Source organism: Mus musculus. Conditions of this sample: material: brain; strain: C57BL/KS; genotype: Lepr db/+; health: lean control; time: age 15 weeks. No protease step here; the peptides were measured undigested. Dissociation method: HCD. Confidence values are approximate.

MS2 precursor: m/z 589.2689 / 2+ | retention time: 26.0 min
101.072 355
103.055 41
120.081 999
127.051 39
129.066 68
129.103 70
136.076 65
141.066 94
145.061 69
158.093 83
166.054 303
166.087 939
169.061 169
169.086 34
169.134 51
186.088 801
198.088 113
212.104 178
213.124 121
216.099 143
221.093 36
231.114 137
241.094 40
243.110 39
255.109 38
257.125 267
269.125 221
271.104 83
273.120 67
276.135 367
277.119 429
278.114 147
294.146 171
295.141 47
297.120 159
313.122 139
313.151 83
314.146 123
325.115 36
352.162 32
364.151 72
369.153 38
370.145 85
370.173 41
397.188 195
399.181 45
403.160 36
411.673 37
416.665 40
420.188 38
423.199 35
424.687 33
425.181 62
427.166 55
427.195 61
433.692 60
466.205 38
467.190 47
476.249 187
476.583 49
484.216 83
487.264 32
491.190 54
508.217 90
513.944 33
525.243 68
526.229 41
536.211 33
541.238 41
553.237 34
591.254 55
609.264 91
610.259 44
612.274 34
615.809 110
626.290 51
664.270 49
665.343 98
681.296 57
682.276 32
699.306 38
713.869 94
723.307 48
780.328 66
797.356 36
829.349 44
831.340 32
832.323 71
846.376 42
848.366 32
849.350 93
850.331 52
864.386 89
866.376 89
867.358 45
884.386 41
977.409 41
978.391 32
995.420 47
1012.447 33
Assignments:
166.087	y1 +F
294.146	y2 +Q
864.386	y8
186.088	b2 +AN
257.125	b3 +A
314.146	b4 +G
525.243	b6 +PN
626.290	b7 +T
797.356	b9 +NG
884.386	b10 +S
1012.447	b11 +Q
276.135	y2-H2O
277.119	y2-NH3
364.151	y3-NH3
420.188	y4-H2O
846.376	y8-H2O
169.061	b2-NH3
297.120	b4-NH3
508.217	b6-NH3
609.264	b7-NH3
723.307	b8-NH3
780.328	b9-NH3
866.376	b10-H2O
867.358	b10-NH3
995.420	b11-NH3
158.093	a2
127.051	GS-H2O internal
129.066	AG internal
145.061	GS internal
198.088	NT-H2O internal
212.104	PN internal
216.099	NT internal
243.110	NAG internal
255.109	TNG-H2O internal
269.125	GPN internal
273.120	TNG internal
295.141	PNT-H2O internal
313.151	PNT internal
370.173	GPNT internal
427.195	PNTN internal
484.216	PNTNG internal
101.072	imm. Q
120.081	imm. F
Best candidate: ANAGPNTNGSQF (0.98)
Modifications: none
Molecular formula: C48H72N16O19
Theoretical neutral mass: 1176.5160 Da
Matched intensity: 65%
Bonds covered: 8 of 11
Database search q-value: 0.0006
Neutral mass: 1176.523 Da
Residues whose order the peaks leave open: A1-N2, P5-N6, N8-G9